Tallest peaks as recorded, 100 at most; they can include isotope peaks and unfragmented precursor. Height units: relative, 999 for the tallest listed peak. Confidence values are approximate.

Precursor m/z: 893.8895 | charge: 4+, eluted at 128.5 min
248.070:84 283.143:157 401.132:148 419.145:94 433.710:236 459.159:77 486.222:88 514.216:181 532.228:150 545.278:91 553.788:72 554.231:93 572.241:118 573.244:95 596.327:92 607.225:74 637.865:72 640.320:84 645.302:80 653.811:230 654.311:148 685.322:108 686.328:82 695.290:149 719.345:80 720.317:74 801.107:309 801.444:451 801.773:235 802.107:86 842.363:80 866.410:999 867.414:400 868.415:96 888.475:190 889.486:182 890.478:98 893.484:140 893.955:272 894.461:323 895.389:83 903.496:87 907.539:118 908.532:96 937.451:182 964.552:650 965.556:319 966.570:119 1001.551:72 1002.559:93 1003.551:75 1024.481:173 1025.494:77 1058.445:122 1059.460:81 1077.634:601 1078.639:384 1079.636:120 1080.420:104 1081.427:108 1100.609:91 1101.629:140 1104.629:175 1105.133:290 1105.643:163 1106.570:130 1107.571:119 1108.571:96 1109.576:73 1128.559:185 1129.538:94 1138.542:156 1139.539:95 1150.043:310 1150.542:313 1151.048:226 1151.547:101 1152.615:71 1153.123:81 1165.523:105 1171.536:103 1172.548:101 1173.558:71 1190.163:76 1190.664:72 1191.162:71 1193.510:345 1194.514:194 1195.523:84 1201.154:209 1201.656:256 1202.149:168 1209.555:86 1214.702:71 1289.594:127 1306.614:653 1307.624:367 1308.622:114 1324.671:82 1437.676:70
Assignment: DTDSLYFTWDTDSIDISC[+57.0215]MPANSAPEC[+57.0215]YGLK
Chance of being right: 99%
Elemental formula: C154H226N36O56S3
Backbone bonds with an ion: 10 of 30
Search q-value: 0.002
Precursor neutral mass: 3571.529 Da
Order not shown by the fragments: D1-S4, T8-M19, A21-N22, P25-E26, C27-K31
Marked peaks: y_5 640.320, y_7 866.410, y_7++ 433.710, y_8 937.451, y_9 1024.481, y_11 1209.555, y_12 1306.614, y_12++ 653.811, b_4 419.145, b_5 532.228, b_6 695.290, b_7 842.363, y_12-NH3 1289.594, y_12-NH3++ 645.302, b_4-H2O 401.132, b_5-H2O 514.216, internal-PAN 283.143, internal-PEC[+57.0215]YG 607.225, y_12++ isotope 654.311, y_7 isotope 867.414, y_7 2nd isotope 868.415, y_9 isotope 1025.494, y_12 isotope 1307.624, y_12 2nd isotope 1308.622

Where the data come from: Proteolysis was carried out with trypsin. The measurements were made on Q Exactive.